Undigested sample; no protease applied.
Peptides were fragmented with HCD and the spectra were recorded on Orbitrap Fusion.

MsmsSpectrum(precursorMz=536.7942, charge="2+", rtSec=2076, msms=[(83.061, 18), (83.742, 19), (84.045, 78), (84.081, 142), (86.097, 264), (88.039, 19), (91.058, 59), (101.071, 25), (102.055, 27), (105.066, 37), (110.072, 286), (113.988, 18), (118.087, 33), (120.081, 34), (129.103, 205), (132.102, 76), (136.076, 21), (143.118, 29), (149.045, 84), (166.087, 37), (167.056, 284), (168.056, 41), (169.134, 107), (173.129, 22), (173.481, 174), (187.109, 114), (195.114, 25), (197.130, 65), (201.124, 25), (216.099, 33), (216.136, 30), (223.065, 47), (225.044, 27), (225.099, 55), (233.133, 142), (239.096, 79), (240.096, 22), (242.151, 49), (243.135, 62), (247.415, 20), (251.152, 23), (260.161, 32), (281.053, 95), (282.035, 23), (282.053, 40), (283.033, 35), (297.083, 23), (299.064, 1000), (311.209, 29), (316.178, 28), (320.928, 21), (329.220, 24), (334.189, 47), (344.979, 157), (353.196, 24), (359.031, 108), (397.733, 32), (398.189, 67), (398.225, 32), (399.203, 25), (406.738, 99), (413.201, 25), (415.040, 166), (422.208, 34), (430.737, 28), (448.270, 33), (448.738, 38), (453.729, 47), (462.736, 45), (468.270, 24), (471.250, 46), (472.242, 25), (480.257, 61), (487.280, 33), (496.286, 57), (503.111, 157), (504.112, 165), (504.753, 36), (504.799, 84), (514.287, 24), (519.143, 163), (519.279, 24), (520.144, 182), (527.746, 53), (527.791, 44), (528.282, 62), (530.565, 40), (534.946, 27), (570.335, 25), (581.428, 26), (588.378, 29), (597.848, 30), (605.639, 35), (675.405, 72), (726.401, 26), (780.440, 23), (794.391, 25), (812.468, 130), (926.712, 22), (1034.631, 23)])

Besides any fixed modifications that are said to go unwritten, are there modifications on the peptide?
Yes. The peptide carries the following: oxidation on M1.

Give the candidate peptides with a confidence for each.
M(+15.99)LHSKLSQL (prob. 0.99)

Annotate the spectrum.
84.045: imm(Q-NH3)
84.081: imm(K-NH3)
86.097: imm(L/I)
101.071: imm(Q)
110.072: imm(H)
132.102: y1
197.130: b2-CH4SO
233.133: a2
242.151: y2-H2O
243.135: y2-NH3
260.161: y2
311.209: int SKL-H2O
329.220: int SKL
334.189: b3-CH4SO
353.196: int HSK
397.733: y7-H2O(2+)
398.189: b3
398.225: y7-NH3(2+)
406.738: y7(2+)
462.736: b8-NH3(2+)
471.250: b8(2+)
504.799: p-CH4SO(2+)
527.791: p-H2O(2+)
528.282: p-NH3(2+)
588.378: y5
675.405: y6
726.401: b6
812.468: y7

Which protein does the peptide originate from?
Cytoskeleton-associated protein 5 (CKAP5, Q14008), residues 1977 to 1985.